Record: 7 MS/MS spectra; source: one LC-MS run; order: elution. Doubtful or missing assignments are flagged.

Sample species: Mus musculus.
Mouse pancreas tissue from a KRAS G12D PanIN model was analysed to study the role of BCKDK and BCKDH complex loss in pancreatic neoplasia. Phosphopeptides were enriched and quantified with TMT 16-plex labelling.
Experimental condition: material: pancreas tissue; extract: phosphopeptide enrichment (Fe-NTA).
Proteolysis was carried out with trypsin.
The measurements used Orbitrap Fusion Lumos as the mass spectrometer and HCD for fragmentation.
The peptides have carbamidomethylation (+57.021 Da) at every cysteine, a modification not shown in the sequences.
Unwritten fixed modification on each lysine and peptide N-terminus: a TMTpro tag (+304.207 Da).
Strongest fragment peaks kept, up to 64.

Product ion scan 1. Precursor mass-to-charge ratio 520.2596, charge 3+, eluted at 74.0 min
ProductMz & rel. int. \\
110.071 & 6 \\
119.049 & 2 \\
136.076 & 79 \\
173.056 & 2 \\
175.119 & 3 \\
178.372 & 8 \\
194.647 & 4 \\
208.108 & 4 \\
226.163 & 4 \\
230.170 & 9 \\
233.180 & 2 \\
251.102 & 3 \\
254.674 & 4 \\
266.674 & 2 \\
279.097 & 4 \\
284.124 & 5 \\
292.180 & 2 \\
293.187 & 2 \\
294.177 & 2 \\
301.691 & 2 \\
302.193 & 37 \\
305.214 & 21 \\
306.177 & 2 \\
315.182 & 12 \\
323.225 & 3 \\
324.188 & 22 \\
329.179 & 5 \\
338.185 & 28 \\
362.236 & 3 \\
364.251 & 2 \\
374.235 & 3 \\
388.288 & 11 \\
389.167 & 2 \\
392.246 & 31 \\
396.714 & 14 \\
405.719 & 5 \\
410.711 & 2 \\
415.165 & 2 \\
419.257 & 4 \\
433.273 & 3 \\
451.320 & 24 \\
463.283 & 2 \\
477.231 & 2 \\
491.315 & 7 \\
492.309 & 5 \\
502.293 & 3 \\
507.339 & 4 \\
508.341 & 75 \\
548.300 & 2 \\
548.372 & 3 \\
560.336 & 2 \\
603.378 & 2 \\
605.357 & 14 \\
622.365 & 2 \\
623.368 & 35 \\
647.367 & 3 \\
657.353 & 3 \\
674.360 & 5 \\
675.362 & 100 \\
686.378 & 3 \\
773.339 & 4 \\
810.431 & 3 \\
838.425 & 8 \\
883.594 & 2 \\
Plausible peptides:
1. SVS(ph)DYDGK	secure, 99%
Explained intensity: 62% | Bonds covered: 6 of 7 | Protein: Protein disulfide-isomerase (P4hb, P09103) | Stretches of unproven order: S3-D4
Ion assignments: {"Y immonium": 136.076, "internal-DG": 173.056, "y1++": 226.163, "internal-DY-CO": 251.102, "y2++": 254.674, "internal-DY": 279.097, "cleaved tag": 305.214, "a1": 364.251, "b1": 392.246, "y1": 451.320, "b2": 491.315, "y2": 508.341, "b3-H3PO4": 560.336, "y3-H2O": 605.357, "y3": 623.368, "b4-H3PO4": 675.362, "b4": 773.339, "b5-H3PO4": 838.425}

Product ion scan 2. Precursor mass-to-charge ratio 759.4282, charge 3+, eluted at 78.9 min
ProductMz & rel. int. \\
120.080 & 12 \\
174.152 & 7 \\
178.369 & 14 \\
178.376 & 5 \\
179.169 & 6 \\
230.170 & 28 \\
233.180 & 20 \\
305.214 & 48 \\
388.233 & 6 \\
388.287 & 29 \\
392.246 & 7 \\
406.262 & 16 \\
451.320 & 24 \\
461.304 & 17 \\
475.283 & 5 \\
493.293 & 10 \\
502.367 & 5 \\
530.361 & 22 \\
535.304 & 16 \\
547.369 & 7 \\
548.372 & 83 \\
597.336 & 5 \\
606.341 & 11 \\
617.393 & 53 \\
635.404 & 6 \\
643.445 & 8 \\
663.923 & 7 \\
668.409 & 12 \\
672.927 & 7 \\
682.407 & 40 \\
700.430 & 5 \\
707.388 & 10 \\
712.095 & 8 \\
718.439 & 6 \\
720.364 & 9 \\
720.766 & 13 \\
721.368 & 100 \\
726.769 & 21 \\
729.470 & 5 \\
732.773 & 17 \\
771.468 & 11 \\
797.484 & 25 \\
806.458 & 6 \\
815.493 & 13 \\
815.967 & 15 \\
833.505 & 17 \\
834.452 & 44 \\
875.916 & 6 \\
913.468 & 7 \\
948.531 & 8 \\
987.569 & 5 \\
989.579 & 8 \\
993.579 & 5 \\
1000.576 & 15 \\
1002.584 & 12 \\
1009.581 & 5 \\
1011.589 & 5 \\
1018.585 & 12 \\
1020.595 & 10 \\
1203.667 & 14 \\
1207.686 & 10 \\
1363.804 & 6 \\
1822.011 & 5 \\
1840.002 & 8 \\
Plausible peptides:
1. TEADLPKPTS(ph)PK	favoured, 80%
2. TEADLPKPT(ph)SPK	outside chance, 15%
Too few site-determining ions to place the modification firmly.
Ion assignments for the leading candidate: {"cleaved tag": 305.214, "b1": 406.262, "y1": 451.320, "y2-H2O": 530.361, "b2": 535.304, "y2": 548.372, "b3": 606.341, "y3-H3PO4": 617.393, "internal-LPK": 643.445, "y7-H3PO4++": 672.927, "b7++": 682.407, "y4-H3PO4": 718.439, "b4": 721.368, "precursor-H3PO4+++": 726.769, "y8-H3PO4++": 729.470, "a5": 806.458, "y5-H3PO4": 815.493, "b10-H3PO4++": 815.967, "b5": 834.452, "y5": 913.468, "b7": 1363.804}

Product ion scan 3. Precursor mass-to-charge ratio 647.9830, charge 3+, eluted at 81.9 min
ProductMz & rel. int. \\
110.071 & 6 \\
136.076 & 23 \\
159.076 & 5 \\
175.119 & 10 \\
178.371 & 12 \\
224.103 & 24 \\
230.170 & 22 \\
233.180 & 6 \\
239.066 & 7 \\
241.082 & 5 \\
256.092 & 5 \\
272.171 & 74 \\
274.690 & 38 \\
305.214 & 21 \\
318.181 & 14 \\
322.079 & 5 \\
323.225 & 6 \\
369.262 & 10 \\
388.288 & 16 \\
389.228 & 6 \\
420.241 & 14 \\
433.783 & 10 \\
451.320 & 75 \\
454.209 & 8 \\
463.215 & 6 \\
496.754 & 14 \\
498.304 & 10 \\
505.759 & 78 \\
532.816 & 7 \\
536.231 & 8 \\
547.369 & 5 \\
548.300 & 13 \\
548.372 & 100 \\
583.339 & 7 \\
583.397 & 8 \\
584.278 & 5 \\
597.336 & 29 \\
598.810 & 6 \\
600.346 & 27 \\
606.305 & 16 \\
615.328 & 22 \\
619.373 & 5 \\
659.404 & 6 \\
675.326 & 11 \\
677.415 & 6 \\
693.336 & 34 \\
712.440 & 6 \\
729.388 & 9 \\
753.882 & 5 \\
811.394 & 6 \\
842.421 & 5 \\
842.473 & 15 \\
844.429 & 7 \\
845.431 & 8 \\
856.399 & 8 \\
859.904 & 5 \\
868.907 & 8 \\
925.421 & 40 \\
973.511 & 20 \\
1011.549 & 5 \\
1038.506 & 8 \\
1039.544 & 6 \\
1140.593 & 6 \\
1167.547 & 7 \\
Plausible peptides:
1. DEGSYS(ph)LEEPK	secure, 99%
Explained intensity: 42% | Bonds covered: 7 of 10 | Protein: Syndecan-1 (Sdc1, P18828) | Stretches of unproven order: E2-G3, S6-E8
Ion assignments: {"Y immonium": 136.076, "y2++": 274.690, "cleaved tag": 305.214, "b1": 420.241, "y1": 451.320, "y2": 548.372, "b3": 606.305, "precursor-H3PO4+++": 615.328, "y3-H2O": 659.404, "b4-H2O": 675.326, "y3": 677.415, "b4": 693.336, "b5": 856.399, "b6-H3PO4": 925.421, "b7-H3PO4": 1038.506, "b8-H3PO4": 1167.547}

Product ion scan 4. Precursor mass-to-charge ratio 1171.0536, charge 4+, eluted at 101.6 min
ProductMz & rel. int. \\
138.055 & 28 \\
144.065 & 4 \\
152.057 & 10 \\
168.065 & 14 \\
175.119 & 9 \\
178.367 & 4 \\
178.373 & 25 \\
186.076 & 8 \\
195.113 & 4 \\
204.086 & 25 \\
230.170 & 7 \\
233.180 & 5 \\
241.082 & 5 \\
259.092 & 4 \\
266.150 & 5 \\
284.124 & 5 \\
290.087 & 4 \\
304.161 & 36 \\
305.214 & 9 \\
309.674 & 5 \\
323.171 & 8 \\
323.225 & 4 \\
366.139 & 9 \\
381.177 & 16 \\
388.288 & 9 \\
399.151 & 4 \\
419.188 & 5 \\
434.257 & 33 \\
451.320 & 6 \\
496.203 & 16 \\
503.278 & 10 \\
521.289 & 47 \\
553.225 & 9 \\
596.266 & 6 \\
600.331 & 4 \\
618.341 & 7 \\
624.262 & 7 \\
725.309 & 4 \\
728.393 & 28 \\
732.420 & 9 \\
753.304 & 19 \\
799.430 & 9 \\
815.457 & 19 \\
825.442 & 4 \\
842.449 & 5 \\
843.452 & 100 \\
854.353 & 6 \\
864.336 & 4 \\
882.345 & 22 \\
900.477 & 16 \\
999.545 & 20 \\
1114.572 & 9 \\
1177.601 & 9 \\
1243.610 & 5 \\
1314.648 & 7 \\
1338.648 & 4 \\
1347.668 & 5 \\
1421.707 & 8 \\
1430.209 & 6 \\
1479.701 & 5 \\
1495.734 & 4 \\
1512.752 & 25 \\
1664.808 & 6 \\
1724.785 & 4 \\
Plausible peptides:
1. ESPPQPPADDGAEEPGSETSDAKST(ph)PTAEDVTAPLVDER	outside chance, 25%
2. ESPPQPPADDGAEEPGS(ph)ETSDAKSTPTAEDVTAPLVDER	outside chance, 20%
3. ESPPQPPADDGAEEPGSETS(ph)DAKSTPTAEDVTAPLVDER	outside chance, 20%
4. ESPPQPPADDGAEEPGSETSDAKS(ph)TPTAEDVTAPLVDER	outside chance, 15%
Too few site-determining ions to place the modification firmly.
Ion assignments for the leading candidate: {"y1": 175.119, "internal-PP": 195.113, "internal-EE-H2O": 241.082, "internal-EE": 259.092, "internal-PPA": 266.150, "internal-PAD": 284.124, "y2": 304.161, "cleaved tag": 305.214, "internal-PPQ": 323.171, "internal-PPAD": 381.177, "internal-PADD": 399.151, "y3": 419.188, "b1": 434.257, "internal-PPADD": 496.203, "b2-H2O": 503.278, "b2": 521.289, "internal-PPADDG": 553.225, "b3-H2O": 600.331, "b3": 618.341, "y6": 728.393, "y7": 799.430, "a5": 815.457, "b5-H2O": 825.442, "b5": 843.452, "y8": 900.477, "y9": 999.545, "y10": 1114.572, "y11": 1243.610, "y12": 1314.648, "b10": 1338.648, "y25-H3PO4++": 1430.209, "y14-NH3": 1495.734, "y14": 1512.752, "b14": 1724.785}

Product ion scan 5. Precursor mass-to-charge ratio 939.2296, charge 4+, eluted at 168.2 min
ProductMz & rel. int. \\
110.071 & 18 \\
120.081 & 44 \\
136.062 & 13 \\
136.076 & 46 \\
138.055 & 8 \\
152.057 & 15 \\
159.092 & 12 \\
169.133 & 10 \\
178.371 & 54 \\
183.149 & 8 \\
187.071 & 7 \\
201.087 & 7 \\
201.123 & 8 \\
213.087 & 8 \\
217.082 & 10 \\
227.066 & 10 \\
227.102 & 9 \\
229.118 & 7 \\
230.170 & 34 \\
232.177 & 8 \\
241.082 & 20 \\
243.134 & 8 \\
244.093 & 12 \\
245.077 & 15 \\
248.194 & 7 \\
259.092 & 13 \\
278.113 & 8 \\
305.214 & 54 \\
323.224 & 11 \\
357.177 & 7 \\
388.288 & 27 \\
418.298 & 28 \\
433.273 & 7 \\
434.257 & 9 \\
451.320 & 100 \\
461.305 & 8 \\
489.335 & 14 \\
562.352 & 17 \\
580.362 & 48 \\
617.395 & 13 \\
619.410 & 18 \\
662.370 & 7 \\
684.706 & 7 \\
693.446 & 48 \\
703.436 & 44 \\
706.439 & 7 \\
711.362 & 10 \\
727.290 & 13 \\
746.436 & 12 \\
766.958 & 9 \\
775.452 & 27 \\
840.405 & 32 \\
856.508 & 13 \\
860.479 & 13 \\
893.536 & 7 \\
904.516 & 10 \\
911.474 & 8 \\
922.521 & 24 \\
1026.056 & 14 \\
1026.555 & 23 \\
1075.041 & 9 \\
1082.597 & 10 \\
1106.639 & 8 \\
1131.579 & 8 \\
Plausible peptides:
1. LAQENLKGS(ph)FEQDLYNMNNYLEK	secure, 99%
Explained intensity: 54% | Bonds covered: 12 of 22 | Protein: Apolipoprotein A-V (Apoa5, Q8C7G5) | Stretches of unproven order: L6-K7, G8-D13, Y15-N19
Ion assignments: {"F immonium": 120.081, "Y immonium": 136.076, "internal-DL-CO": 201.123, "internal-DL": 229.118, "internal-LE": 243.134, "internal-EN": 244.093, "internal-YN": 278.113, "cleaved tag": 305.214, "internal-ENL": 357.177, "b1": 418.298, "y1": 451.320, "b2": 489.335, "y2-H2O": 562.352, "y2": 580.362, "b3": 617.395, "y3": 693.446, "b7++": 703.436, "b4": 746.436, "y4": 856.508, "b5": 860.479, "b11-H3PO4++": 904.516, "b13-H3PO4++": 1026.056, "b13-H3PO4++ iso1": 1026.555, "b13++": 1075.041, "b14-H3PO4++": 1082.597, "b14++": 1131.579}

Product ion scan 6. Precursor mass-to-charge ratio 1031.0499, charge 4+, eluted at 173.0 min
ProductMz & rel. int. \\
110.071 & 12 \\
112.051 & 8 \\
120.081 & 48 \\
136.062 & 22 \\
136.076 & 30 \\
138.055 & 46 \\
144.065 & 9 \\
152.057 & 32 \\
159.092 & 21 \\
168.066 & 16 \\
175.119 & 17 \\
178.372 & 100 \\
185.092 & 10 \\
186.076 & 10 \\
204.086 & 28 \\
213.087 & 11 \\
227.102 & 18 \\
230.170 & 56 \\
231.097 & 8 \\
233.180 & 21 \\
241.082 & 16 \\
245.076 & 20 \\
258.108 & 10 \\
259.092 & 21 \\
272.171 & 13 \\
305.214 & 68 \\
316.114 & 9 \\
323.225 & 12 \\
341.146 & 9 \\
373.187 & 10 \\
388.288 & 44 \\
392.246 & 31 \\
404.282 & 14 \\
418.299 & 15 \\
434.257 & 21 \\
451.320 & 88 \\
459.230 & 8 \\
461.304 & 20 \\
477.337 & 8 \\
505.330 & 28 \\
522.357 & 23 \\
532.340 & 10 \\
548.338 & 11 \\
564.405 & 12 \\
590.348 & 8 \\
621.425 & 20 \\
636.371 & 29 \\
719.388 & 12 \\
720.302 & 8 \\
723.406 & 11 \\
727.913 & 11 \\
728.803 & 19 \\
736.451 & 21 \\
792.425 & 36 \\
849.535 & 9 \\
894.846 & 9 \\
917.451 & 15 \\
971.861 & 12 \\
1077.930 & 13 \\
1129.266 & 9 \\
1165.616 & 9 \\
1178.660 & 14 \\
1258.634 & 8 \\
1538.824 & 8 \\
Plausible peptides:
1. SLMSS(ph)PEDLTKDFEELKAEEIDVAK	probable, 85%
Explained intensity: 34% | Bonds covered: 11 of 24 | Protein: Microtubule-associated protein 1B (Map1b, P14873) | Stretches of unproven order: P6-K17, A18-E20
Ion assignments: {"F immonium": 120.081, "cleaved tag": 305.214, "b1": 392.246, "y1": 451.320, "a2": 477.337, "b2": 505.330, "y2": 522.357, "y3": 621.425, "b3": 636.371, "b4": 723.406, "y4": 736.451, "b5-H3PO4": 792.425, "y5": 849.535, "y20+++": 1077.930, "y8": 1178.660}

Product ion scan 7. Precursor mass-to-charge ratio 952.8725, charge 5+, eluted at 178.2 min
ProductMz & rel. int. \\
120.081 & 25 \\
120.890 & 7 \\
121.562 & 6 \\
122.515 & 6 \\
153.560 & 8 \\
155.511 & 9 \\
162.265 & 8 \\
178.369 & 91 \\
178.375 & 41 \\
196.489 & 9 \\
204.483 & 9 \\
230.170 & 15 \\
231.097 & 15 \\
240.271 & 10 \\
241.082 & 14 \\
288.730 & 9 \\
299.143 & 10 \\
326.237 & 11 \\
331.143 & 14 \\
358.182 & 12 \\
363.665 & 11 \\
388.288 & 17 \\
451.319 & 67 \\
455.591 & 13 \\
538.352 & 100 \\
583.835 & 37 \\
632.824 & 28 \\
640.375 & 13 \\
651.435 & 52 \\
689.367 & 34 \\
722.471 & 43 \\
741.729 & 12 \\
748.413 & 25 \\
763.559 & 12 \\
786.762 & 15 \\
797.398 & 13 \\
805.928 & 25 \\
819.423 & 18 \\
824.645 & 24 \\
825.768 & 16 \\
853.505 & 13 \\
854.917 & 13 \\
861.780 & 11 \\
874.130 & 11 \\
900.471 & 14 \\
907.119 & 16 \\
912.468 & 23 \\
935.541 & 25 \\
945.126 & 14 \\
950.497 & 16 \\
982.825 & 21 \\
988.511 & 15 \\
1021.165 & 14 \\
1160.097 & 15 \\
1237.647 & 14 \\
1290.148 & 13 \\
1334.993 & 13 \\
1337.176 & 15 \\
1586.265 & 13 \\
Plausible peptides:
1. KGSS(ph)TDISEDWEKDFDLDMTEEEVQMALSK	outside chance, 35%
2. KGS(ph)STDISEDWEKDFDLDMTEEEVQMALSK	outside chance, 35%
3. KGSST(ph)DISEDWEKDFDLDMTEEEVQMALSK	outside chance, 20%
Too few site-determining ions to place the modification firmly.
Protein: BSD domain-containing protein 1 (Bsdc1, Q80Y55)
Ion assignments for the leading candidate: {"F immonium": 120.081, "internal-TE": 231.097, "internal-QMA": 331.143, "y1": 451.319, "y2": 538.352, "b6-H3PO4++": 583.835, "b6++": 632.824, "b7-H3PO4++": 640.375, "y3": 651.435, "b7++": 689.367, "y4": 722.471, "b9-H3PO4++": 748.413, "b9++": 797.398, "b10-H3PO4++": 805.928, "b13+++": 819.423, "y5": 853.505, "b10++": 854.917, "b16+++": 945.126, "b17+++": 982.825, "b18+++": 1021.165}